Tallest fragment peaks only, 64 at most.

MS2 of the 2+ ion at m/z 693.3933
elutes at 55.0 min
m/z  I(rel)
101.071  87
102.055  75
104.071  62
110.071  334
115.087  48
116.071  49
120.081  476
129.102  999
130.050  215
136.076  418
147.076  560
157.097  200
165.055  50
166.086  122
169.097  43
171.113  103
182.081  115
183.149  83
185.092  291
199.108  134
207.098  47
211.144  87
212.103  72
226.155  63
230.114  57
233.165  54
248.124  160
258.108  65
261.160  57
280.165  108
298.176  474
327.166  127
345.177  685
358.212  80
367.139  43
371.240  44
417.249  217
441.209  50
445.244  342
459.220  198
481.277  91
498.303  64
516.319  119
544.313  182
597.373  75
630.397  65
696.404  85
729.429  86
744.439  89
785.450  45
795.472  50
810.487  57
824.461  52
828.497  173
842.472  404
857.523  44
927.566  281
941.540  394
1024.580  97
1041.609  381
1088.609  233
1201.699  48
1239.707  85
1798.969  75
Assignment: SPLFVGKVVNPTQ, 99%
Modified residues: none
Theoretical neutral mass: 1384.7715 Da
Explained intensity: 70%
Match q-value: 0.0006
Species: Bos taurus
Precursor neutral mass: 1384.772 Da
Order not fixed by the main ion series: S1-P2
Ions assigned: 101.071 Imm-Q, 120.081 Imm-F, 130.050 y1-17, 147.076 y1, 157.097 a2, 171.113 internal PT-28, 183.149 internal PL-28, 185.092 b2, 199.108 internal PT, 211.144 internal PL, 212.103 internal NP, 230.114 y2-18, 233.165 internal LF-28, 248.124 y2, 261.160 internal LF, 280.165 b3-18, 298.176 b3, 327.166 y3-18, 345.177 y3, 358.212 internal PLF, 417.249 a4, 441.209 y4-18, 445.244 b4, 459.220 y4, 516.319 a5, 544.313 b5, 729.429 b7, 785.450 y7, 810.487 b8-18, 824.461 y8-18, 828.497 b8, 842.472 y8, 927.566 b9, 941.540 y9, 1024.580 b10-17, 1041.609 b10, 1088.609 y10, 1201.699 y11, 1239.707 b12

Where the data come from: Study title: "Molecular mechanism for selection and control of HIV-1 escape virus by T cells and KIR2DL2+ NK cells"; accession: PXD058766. Organisms in this study: Homo sapiens and Human immunodeficiency virus 1. Sample conditions: strain: CD4.221-C*12:02; material: B lymphoblastoid cells; treatment: HIV-1 NL4-3 PolV472A infection; genotype: virus Pol V472A mutant; time: 3 days post infection; extract: HLA class I peptides (W6/32 immunoprecipitation); fraction: even fraction pool. The peptides were analyzed without enzymatic digestion. Analysis was carried out on Q Exactive HF.